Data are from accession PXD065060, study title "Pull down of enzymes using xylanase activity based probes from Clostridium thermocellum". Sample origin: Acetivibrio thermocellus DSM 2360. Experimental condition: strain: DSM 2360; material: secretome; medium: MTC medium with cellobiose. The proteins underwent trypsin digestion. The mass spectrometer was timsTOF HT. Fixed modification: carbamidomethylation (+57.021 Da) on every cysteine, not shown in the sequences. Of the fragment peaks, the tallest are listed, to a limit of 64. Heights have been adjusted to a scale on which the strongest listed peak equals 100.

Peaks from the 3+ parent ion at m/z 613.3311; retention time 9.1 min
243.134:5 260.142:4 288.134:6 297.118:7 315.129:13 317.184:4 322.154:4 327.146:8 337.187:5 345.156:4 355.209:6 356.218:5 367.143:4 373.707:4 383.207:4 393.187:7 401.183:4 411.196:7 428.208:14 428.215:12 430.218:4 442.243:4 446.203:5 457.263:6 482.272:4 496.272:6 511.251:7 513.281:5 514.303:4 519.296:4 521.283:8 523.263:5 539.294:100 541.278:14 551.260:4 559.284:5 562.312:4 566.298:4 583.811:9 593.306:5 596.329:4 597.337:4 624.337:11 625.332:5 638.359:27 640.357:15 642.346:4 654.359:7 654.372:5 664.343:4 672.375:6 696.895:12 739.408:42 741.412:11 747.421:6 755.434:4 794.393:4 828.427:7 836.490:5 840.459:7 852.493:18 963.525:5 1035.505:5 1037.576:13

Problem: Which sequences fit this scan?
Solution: GTWTLLEGQLTVPSHAK
Posterior probability: 99%

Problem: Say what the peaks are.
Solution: y3 at 355.21, y4 at 442.24, y5 at 539.29, y6 at 638.36, y7 at 739.41, y8 at 852.49, y10 at 1037.58, y10²⁺ at 519.30, y11²⁺ at 583.81, y12²⁺ at 640.36, y13²⁺ at 696.90, y14²⁺ at 747.42, y15²⁺ at 840.46, b3 at 345.16, b4 at 446.20, b5 at 559.28, b6 at 672.38, y5-H2O at 521.28, y9-NH3 at 963.53, y9-NH3²⁺ at 482.27, b3-H2O at 327.15, b5-H2O at 541.28, b6-H2O at 654.36, internal LE at 243.13, internal TW at 288.13, internal EGQ-H2O at 297.12, internal EGQ at 315.13, internal PSH at 322.15, internal LLE at 356.22, internal PSHA at 393.19, internal LEGQ at 428.22, internal TLLE at 457.26, internal WTLL at 514.30

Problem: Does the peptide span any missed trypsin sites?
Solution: Missed sites: 0.

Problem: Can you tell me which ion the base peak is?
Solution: m/z 539.294: y5, the last 5 residues (PSHAK), charge 1+.

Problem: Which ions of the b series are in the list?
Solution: b3, b4, b5 and b6.

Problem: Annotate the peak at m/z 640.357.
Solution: That's y12²⁺ at m/z 640.357, in other words the last 12 residues (LEGQLTVPSHAK), charge 2+.